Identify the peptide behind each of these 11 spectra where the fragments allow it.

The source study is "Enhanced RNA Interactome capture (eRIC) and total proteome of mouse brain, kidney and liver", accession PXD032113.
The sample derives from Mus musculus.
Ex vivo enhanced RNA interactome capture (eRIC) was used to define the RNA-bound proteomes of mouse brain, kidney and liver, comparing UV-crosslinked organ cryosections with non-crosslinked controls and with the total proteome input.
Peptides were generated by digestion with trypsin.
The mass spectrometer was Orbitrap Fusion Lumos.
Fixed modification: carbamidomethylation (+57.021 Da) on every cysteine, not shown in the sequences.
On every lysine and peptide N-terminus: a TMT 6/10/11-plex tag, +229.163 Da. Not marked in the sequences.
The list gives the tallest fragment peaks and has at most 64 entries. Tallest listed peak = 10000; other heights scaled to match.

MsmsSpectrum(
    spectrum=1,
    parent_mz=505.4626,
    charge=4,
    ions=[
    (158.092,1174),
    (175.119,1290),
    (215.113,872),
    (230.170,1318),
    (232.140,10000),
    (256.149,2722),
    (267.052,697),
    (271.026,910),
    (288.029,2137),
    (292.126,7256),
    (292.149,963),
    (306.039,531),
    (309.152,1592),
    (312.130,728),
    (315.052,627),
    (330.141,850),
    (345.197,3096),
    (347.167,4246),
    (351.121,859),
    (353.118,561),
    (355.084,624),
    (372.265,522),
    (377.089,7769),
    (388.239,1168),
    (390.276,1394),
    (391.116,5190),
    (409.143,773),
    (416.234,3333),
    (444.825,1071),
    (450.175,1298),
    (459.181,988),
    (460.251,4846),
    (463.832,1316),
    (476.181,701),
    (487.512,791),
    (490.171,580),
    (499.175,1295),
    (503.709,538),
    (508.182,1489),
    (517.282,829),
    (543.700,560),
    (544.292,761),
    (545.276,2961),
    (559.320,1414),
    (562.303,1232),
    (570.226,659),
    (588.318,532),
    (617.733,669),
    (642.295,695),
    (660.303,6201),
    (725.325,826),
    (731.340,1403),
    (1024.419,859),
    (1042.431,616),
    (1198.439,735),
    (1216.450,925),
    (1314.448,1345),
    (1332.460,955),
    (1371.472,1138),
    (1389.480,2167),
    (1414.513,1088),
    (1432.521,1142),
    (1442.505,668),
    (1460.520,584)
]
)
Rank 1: DAEDAMDAMDGAVLDGR plus a calcium ion in place of two protons (+37.947 Da), site not determined
Estimated confidence: fairly confident
Assigned peaks: y_1 +R 175.119, y_2 +G 232.140, y_3 +D 347.167, y_4 +L 460.251, y_5 +V 559.320, b_1 +D 345.197, b_2 +A 416.234, b_3 +E 545.276, b_4 +D 660.303, b_5 +A 731.340, b_10 1332.460, b_11 +G 1389.480, b_12 +A 1460.520, y_1-NH3 158.092, y_2-NH3 215.113, y_3-NH3 330.141, y_11-H2O²⁺ 570.226, b_4-H2O 642.295, b_10-H2O 1314.448, b_11-H2O 1371.472, b_12-H2O 1442.505, a_2 388.239, a_3 517.282, a_12 1432.521, cleaved tag 230.170

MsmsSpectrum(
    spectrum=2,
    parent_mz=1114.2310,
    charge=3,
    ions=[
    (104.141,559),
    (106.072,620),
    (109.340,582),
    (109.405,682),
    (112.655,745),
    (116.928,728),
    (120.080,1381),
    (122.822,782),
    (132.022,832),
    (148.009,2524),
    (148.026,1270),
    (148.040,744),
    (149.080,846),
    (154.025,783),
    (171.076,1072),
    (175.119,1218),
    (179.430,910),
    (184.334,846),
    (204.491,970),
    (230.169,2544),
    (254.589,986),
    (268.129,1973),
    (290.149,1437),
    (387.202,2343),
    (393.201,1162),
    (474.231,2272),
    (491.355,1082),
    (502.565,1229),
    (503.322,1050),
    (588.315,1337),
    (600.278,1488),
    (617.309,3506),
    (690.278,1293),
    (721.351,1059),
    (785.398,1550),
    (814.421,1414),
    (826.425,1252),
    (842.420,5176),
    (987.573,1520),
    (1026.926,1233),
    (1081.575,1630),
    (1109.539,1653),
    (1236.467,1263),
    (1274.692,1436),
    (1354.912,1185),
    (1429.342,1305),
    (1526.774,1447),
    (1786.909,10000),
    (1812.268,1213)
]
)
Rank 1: GEQGP(ox)AGPP(ox)GFQGLP(ox)GPSGTTGEVGKP(ox)GER
Estimated confidence: doubtful
Assigned peaks: y_1 +R 175.119, y_4 +P(ox)GE 474.231, y_7 +VGK 987.573, y_10 +TGE 1274.692, y_16 1786.909, b_6 785.398, b_7 +G 842.420, b_10 +PP(ox)G 1109.539, a_7 814.421, int GPP(ox) 268.129, int PP(ox)GFQG 600.278, immonium F 120.080, cleaved tag 230.169

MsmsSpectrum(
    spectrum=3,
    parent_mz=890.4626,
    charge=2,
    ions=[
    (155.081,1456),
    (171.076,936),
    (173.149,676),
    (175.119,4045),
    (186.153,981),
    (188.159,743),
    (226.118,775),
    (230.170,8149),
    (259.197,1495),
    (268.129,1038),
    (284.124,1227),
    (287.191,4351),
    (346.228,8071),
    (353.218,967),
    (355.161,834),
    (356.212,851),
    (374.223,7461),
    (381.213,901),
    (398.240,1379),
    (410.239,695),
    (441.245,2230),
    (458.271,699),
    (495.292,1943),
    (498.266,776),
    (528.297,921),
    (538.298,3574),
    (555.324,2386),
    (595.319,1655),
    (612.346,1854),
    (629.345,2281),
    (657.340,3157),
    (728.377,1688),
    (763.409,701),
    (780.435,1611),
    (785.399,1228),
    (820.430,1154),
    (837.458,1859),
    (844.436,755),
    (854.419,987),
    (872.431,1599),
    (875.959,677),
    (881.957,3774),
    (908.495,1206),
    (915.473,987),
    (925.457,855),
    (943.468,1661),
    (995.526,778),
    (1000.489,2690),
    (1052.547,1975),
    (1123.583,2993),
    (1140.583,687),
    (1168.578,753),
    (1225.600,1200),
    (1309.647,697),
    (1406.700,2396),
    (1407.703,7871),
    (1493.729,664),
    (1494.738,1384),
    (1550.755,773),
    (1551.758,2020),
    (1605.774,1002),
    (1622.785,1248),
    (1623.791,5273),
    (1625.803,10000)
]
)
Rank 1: GSPGEAGSAGPAGPP(ox)GLR
Estimated confidence: leaning
Assigned peaks: y_1 +R 175.119, y_4 +P(ox)GL 458.271, y_5 +P 555.324, y_6 +G 612.346, y_8 +PA 780.435, y_9 +G 837.458, y_10 +A 908.495, y_11 +S 995.526, y_11²⁺ 498.266, y_12 +G 1052.547, y_13 +A 1123.583, y_15 +GE 1309.647, y_16 +P 1406.700, y_17 +S 1493.729, b_1 +G 287.191, b_2 +S 374.223, b_4 +PG 528.297, b_5 +E 657.340, b_6 +A 728.377, b_7 +G 785.399, b_8 +S 872.431, b_9 +A 943.468, b_10 +G 1000.489, b_12 +PA 1168.578, b_13 +G 1225.600, y_4-NH3 441.245, y_5-NH3 538.298, y_6-NH3 595.319, y_8-NH3 763.409, y_9-NH3 820.430, b_2-H2O 356.212, b_8-H2O 854.419, b_9-H2O 925.457, a_1 259.197, a_2 346.228, a_5 629.345, a_8 844.436, a_9 915.473, a_12 1140.583, p-NH3²⁺ 881.957, int PG 155.081, int P(ox)G 171.076, int AGP 226.118, int GPP(ox) 268.129, int PGE 284.124, int PGEA 355.161, int PP(ox)GL 381.213, cleaved tag 230.170

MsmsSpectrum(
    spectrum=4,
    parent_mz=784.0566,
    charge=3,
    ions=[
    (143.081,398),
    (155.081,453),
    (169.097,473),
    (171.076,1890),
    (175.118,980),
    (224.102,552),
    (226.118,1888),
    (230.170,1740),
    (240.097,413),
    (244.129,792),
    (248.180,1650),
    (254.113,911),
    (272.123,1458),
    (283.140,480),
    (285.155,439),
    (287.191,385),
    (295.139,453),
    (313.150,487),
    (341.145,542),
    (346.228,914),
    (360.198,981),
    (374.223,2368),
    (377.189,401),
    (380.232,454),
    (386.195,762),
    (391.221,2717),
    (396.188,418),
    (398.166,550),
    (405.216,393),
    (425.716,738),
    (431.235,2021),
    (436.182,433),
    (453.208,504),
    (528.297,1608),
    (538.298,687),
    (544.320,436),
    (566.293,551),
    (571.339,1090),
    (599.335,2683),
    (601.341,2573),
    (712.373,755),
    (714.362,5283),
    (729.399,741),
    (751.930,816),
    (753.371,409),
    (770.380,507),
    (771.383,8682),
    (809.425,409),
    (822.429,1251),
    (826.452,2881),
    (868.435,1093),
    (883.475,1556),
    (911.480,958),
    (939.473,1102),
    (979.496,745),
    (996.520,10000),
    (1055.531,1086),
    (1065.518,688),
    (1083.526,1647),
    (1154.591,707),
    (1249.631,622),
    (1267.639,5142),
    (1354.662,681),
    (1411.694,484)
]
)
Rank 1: GSPGADGPAGSP(ox)GTP(ox)GPQGIAGQR
Estimated confidence: fairly confident
PTMs: oxidation on P12 and oxidation on P15
Assigned peaks: y_1 +R 175.118, y_3 +GQ 360.198, y_4 +A 431.235, y_5 +I 544.320, y_6 +G 601.341, y_7 +Q 729.399, y_8 +P 826.452, y_9 +G 883.475, y_10 +P(ox) 996.520, y_12 +GT 1154.591, y_13 +P(ox) 1267.639, y_15 +GS 1411.694, b_1 +G 287.191, b_2 +S 374.223, b_4 +PG 528.297, b_5 +A 599.335, b_6 +D 714.362, b_7 +G 771.383, b_8 +P 868.435, b_9 +A 939.473, b_11 +GS 1083.526, y_7-NH3 712.373, y_8-NH3 809.425, y_8-NH3²⁺ 405.216, y_10-NH3 979.496, y_13-H2O 1249.631, b_7-H2O 753.371, b_11-H2O 1065.518, a_2 346.228, a_5 571.339, a_9 911.480, a_11 1055.531, int P(ox)G-CO 143.081, int PG 155.081, int PA 169.097, int P(ox)G 171.076, int PQ 226.118, int P(ox)GT-H2O 254.113, int P(ox)GT 272.123, int GPQ 283.140, int SPGA 313.150, int PGAD 341.145, int P(ox)GPQ 396.188, int PGADG 398.166, int P(ox)GPQG 453.208, int P(ox)GPQGI 566.293, cleaved tag 230.170

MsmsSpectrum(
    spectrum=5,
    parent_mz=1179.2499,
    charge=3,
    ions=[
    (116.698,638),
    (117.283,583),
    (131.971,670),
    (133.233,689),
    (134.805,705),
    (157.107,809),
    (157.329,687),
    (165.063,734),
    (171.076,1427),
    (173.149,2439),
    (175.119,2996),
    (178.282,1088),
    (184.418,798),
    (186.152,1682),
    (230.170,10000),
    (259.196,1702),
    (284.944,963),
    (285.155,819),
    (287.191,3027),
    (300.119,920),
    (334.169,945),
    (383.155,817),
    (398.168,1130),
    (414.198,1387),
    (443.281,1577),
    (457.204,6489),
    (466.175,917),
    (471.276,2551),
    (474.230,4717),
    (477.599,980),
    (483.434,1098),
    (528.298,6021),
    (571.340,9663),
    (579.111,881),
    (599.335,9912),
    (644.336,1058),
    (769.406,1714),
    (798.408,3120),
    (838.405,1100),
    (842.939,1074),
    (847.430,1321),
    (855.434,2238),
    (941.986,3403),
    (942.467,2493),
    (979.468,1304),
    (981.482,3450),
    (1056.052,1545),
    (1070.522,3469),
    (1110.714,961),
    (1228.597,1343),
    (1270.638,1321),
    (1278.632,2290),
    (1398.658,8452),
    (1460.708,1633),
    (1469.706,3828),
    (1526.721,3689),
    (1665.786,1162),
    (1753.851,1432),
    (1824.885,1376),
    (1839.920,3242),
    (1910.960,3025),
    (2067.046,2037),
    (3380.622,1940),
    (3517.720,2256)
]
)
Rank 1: GPSGAP(ox)GP(ox)DGNKGEAGAVGAP(ox)GSAGASGPGGLP(ox)GER
Estimated confidence: leaning
Assigned peaks: y_1 +R 175.119, y_4 +P(ox)GE 474.230, y_6 +GL 644.336, y_8 +PG 798.408, y_9 +G 855.434, y_10 +S 942.467, y_12 +GA 1070.522, y_14 +SA 1228.597, y_16 +P(ox)G 1398.658, y_17 +A 1469.706, y_18 +G 1526.721, y_21 +GAV 1753.851, y_22 +A 1824.885, b_1 +G 287.191, b_3 +PS 471.276, b_4 +G 528.298, b_5 +A 599.335, b_7 +P(ox)G 769.406, b_16 1839.920, b_17 +A 1910.960, b_19 +VG 2067.046, y_1-H2O 157.107, y_4-NH3 457.204, y_5-H2O²⁺ 285.155, y_9-NH3 838.405, y_31-NH3²⁺ 1460.708, b_9-H2O 979.468, b_14-H2O²⁺ 847.430, a_1 259.196, a_3 443.281, a_5 571.340, int P(ox)G 171.076, int P(ox)GE 300.119, cleaved tag 230.170

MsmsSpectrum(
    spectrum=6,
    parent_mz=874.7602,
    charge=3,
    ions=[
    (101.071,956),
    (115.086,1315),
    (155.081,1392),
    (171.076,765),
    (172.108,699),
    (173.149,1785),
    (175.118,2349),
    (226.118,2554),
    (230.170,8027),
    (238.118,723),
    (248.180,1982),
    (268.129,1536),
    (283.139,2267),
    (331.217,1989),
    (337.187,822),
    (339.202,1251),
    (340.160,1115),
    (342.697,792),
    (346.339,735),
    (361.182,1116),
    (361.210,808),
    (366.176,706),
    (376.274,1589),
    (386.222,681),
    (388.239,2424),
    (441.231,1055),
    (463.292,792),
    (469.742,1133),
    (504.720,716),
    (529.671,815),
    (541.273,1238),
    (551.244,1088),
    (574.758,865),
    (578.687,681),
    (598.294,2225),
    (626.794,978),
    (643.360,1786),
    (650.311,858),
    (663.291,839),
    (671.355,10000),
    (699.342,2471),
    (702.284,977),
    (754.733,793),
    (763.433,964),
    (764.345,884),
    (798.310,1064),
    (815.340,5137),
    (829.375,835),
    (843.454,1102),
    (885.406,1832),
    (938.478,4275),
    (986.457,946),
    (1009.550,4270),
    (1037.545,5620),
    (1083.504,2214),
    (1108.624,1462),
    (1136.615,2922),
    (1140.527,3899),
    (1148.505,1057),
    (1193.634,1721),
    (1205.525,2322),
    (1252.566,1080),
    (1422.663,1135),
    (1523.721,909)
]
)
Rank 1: TGP(ox)P(ox)GPP(ox)GVVGPQGPTGETGPM(ox)GER
Estimated confidence: doubtful
Other candidates: TGP(ox)P(ox)GPP(ox)GVVGP(ox)QGPTGETGPMGER - doubtful; TGP(ox)P(ox)GPP(ox)GVVGPQGP(ox)TGETGPMGER - doubtful; TGP(ox)P(ox)GPP(ox)GVVGPQGPTGETGP(ox)MGER - doubtful
The site of the modification is ambiguous.
Assigned peaks (first sequence): y_1 +R 175.118, y_3 +GE 361.182, b_1 +T 331.217, b_2 +G 388.239, b_5 +P(ox)P(ox)G 671.355, b_8 +PP(ox)G 938.478, b_9 +V 1037.545, b_10 +V 1136.615, b_11 +G 1193.634, y_5-CH4SO 541.273, y_6-CH4SO 598.294, y_7-CH4SO 699.342, y_9-CH4SO 885.406, y_10-CH4SO 986.457, y_11-CH4SO 1083.504, y_12-CH4SO 1140.527, y_15-CH4SO 1422.663, a_5 643.360, a_9 1009.550, a_10 1108.624, int P(ox)GP 268.129, int GPQ 283.139, int GPQG 340.160, int P(ox)P(ox)GPP(ox)G 551.244, immonium Q 101.071, cleaved tag 230.170

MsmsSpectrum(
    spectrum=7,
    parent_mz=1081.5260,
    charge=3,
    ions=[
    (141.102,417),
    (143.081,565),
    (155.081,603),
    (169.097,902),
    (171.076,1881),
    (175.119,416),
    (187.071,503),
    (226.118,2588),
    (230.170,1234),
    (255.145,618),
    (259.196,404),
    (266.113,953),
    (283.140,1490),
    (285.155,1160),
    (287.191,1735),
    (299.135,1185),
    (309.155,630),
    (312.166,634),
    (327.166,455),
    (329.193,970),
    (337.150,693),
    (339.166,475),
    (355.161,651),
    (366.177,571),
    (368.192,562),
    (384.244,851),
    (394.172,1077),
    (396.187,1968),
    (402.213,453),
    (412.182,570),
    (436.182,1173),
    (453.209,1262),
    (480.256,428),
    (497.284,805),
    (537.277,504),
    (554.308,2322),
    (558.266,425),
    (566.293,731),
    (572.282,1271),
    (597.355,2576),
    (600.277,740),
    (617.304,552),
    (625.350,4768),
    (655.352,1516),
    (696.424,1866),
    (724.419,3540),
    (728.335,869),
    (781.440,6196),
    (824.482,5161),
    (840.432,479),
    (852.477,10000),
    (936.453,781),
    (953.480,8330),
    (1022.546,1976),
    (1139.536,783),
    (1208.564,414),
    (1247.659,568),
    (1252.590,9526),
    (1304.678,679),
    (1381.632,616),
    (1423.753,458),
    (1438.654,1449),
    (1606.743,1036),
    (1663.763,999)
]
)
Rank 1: GPP(ox)GAVGAP(ox)GPQGFQGPAGEP(ox)GEP(ox)GQTGPAGPR
Estimated confidence: leaning
Assigned peaks: y_1 +R 175.119, y_3 +GP 329.193, y_7 655.352, y_9 +GQ 840.432, y_10 +P(ox) 953.480, y_12 +GE 1139.536, y_13 +P(ox) 1252.590, y_14 +E 1381.632, y_15 +G 1438.654, y_17 +PA 1606.743, y_18 +G 1663.763, b_1 +G 287.191, b_2 +P 384.244, b_4 +P(ox)G 554.308, b_5 +A 625.350, b_6 +V 724.419, b_7 +G 781.440, b_8 +A 852.477, b_10 +P(ox)G 1022.546, b_12 +PQ 1247.659, b_13 +G 1304.678, y_2-NH3 255.145, y_3-NH3 312.166, y_5-NH3 480.256, y_6-NH3 537.277, y_10-NH3 936.453, a_1 259.196, a_5 597.355, a_6 696.424, a_8 824.482, int PA-CO 141.102, int P(ox)G-CO 143.081, int GP 155.081, int PA 169.097, int P(ox)G 171.076, int GE 187.071, int PQ 226.118, int GPQ 283.140, int GAVG 285.155, int P(ox)GQ 299.135, int TGPA 327.166, int PP(ox)GA 339.166, int PAGE 355.161, int P(ox)GPQ 396.187, int P(ox)GPQG 453.209, int PQGFQ 558.266, int P(ox)GPQGF 600.277, cleaved tag 230.170

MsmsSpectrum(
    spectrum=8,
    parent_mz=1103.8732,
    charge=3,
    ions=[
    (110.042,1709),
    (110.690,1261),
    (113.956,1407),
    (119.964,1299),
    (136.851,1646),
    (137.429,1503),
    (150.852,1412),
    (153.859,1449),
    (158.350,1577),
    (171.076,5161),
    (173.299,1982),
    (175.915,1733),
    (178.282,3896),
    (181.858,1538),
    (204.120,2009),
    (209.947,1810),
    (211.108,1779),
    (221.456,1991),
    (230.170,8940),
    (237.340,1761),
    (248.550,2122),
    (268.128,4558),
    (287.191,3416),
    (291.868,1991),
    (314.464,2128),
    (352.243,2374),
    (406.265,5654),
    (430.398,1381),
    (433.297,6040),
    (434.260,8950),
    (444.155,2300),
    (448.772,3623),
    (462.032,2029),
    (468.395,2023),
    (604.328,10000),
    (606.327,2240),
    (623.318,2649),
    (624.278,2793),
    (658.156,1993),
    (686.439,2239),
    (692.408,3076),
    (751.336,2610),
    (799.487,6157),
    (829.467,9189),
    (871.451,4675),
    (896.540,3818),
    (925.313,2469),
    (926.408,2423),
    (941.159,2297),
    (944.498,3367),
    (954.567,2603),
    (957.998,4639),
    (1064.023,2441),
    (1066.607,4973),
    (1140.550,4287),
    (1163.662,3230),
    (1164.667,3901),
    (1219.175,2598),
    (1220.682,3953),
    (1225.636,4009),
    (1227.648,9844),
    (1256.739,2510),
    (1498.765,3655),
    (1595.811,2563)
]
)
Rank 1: GFP(ox)GPP(ox)GPDGLP(ox)GSM(ox)GPP(ox)GTPSVDHGFLVTR
Estimated confidence: doubtful
Assigned peaks: y_6 692.408, y_7 +H 829.467, y_8 +D 944.498, y_11 +PSV 1227.648, y_14 +P(ox)GT 1498.765, y_15 +P 1595.811, b_1 +G 287.191, b_2 +F 434.260, b_4 +P(ox)G 604.328, b_7 +PP(ox)G 871.451, b_10 +PDG 1140.550, a_2 406.265, int P(ox)GP 268.128, cleaved tag 230.170

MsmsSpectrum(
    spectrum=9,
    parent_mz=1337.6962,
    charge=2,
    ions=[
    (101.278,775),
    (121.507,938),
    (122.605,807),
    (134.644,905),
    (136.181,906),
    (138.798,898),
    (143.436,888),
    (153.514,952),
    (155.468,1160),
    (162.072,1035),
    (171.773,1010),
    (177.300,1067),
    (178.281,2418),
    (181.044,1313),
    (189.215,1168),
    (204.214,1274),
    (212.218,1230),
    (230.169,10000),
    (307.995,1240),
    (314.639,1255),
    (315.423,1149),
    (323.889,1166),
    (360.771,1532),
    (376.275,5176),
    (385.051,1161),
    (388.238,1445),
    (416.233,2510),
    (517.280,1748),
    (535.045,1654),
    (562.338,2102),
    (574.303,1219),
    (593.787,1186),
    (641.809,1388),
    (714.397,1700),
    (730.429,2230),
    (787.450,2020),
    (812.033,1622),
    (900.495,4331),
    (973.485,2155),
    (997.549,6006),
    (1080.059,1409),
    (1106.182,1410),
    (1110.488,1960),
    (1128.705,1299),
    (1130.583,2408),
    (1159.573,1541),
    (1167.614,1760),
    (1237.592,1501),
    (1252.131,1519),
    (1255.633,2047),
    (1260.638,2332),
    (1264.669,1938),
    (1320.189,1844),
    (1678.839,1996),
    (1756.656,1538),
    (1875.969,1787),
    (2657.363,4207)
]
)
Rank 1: GETGPAGRP(ox)GEVGPP(ox)GPP(ox)GPAGEK
Estimated confidence: leaning
Assigned peaks: y_1 +K 376.275, y_3 +GE 562.338, y_5 +PA 730.429, y_6 +G 787.450, y_7 +P(ox) 900.495, y_8 +P 997.549, y_10 +P(ox)G 1167.614, y_11 +P 1264.669, y_17 1875.969, b_2 +GE 416.233, b_3 +T 517.280, b_4 +G 574.303, b_11-NH3 1237.592, a_2 388.238, cleaved tag 230.169

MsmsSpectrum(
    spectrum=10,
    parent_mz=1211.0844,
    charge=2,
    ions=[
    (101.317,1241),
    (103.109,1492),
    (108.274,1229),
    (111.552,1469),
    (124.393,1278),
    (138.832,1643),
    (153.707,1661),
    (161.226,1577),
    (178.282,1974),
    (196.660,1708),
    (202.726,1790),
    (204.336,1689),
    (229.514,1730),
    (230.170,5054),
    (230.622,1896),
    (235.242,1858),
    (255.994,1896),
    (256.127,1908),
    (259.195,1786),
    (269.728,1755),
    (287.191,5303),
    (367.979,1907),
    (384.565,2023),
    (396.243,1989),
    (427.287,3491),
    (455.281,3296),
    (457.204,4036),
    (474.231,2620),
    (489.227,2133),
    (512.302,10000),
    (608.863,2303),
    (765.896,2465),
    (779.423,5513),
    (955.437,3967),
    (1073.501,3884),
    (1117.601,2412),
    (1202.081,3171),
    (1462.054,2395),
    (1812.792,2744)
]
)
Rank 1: GPAGPP(ox)GPP(ox)GASGSP(ox)GLQGMP(ox)GER
Estimated confidence: doubtful
Assigned peaks: y_4 474.231, y_10 1073.501, y_20²⁺ 955.437, b_1 +G 287.191, b_3 +PA 455.281, b_4 +G 512.302, b_7 +PP(ox)G 779.423, y_4-NH3 457.204, a_1 259.195, a_3 427.287, p-H2O²⁺ 1202.081, cleaved tag 230.170

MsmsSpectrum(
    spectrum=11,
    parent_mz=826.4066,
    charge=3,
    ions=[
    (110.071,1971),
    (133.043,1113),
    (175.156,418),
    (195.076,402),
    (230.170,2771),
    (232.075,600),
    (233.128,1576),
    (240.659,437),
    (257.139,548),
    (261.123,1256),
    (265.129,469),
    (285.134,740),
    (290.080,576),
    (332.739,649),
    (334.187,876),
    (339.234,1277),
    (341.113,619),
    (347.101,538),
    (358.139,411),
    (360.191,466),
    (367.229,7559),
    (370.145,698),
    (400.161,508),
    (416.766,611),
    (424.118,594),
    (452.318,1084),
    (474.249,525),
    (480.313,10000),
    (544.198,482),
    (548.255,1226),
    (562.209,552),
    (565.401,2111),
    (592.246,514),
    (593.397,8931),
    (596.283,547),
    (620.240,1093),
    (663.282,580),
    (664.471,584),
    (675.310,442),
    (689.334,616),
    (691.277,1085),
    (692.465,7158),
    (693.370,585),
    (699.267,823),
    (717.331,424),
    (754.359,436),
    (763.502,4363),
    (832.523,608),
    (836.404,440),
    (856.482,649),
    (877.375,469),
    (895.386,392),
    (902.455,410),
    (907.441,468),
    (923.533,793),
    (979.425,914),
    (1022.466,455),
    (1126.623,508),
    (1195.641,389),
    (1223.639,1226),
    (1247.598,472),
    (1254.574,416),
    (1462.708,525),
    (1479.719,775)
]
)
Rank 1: HIIVACEGNPYVPVHFDASV and an aluminium ion in place of three protons (+23.958 Da), position not fixed by the fragments
Estimated confidence: fairly confident
Assigned peaks: y_5 562.209, y_6 +H 699.267, y_8 +PV 895.386, y_11 +PYV 1254.574, b_1 +H 367.229, b_2 +I 480.313, b_2²⁺ 240.659, b_3 +I 593.397, b_4 +V 692.465, b_5 +A 763.502, b_6 +C 923.533, b_9 +EGN 1223.639, y_5-H2O 544.198, y_8-H2O 877.375, a_1 339.234, a_2 452.318, a_3 565.401, a_4 664.471, a_9 1195.641, int AC 232.075, int PY-CO 233.128, int HF-CO 257.139, int PY 261.123, int HF 285.134, int CE 290.080, int PVH 334.187, int CEG 347.101, int PYV 360.191, int HFD(al) 424.118, int PVHFD(al) 620.240, int PVHFD(al)A 691.277, int PYVPVH 693.370, immonium H 110.071, immonium C(cam) 133.043, cleaved tag 230.170